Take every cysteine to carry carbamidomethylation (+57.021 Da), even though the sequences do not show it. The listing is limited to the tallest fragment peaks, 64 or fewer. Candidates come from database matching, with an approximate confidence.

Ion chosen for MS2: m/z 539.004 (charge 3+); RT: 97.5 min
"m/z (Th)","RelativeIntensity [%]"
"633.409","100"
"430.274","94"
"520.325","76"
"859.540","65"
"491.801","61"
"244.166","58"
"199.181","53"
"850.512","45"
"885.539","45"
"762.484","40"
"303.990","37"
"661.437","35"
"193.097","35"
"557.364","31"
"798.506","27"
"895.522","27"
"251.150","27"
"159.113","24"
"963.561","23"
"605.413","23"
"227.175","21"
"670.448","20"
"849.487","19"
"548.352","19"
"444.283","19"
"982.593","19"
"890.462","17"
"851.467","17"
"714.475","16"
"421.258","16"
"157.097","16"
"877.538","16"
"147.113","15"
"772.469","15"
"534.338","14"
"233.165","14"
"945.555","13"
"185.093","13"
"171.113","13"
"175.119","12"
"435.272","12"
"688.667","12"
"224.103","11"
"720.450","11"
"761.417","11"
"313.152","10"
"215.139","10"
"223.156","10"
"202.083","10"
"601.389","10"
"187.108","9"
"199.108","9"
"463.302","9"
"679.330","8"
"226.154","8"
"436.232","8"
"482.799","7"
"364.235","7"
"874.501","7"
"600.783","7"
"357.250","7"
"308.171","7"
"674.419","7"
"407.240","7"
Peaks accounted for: 147.113 y1, 244.166 y2, 357.250 y3, 444.283 y4, 557.364 y5, 670.448 y6, 798.506 y8, 885.539 y9, 982.593 y10, 491.801 y10(2+), 251.150 b2, 364.235 b3, 463.302 b4, 520.325 b5, 633.409 b6, 945.555 b10, 226.154 y2-H2O, 482.799 y10-H2O(2+), 674.419 y14-NH3(2+), 223.156 a2, 605.413 a6, 313.152 int PSGA
Assignment: HLLVGLPSGAILSLPK, 99%
Monoisotopic mass: 1613.9869 Da | Matched intensity: 41% | From protein: ER membrane protein complex subunit 1 (EMC1, A0A3Q1M901) | Protein positions: 903-918 | Species: Bos taurus | Precursor neutral mass: 1613.990 Da | Stretches of unproven order: H1-L2, G9-A10

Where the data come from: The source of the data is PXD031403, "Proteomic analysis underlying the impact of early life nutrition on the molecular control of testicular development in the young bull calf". Material from Bos taurus was analysed. The sample: material: testes parenchyma. Enzyme used for proteolysis: trypsin. Spectra were recorded on Q Exactive using HCD fragmentation.